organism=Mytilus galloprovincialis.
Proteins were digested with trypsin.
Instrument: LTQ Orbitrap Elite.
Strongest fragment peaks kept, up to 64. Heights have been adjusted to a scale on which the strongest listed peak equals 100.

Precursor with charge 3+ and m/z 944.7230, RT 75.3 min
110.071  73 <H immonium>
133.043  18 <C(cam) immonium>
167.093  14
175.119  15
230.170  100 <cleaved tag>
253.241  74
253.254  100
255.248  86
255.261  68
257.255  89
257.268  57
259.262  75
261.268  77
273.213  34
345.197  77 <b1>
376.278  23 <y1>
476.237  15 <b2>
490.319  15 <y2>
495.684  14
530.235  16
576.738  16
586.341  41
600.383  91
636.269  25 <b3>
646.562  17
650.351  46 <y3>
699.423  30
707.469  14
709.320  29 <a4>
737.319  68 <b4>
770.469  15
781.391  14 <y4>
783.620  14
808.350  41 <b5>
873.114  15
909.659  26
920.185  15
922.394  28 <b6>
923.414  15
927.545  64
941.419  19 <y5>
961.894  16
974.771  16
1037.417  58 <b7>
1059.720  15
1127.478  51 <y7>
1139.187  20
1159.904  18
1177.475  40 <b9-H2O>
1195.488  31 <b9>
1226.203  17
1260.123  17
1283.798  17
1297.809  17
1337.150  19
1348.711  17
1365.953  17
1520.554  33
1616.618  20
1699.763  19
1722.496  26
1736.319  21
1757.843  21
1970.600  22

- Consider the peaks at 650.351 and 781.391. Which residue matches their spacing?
  It works out to 131.040, which fits methionine (M) (residue mass 131.040).

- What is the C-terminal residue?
  That is lysine (K).

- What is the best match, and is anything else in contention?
  (tmt)-DMC(cam)TANDGTVC(cam)GGHGEC(cam)MC(cam)NK(tmt) - 90%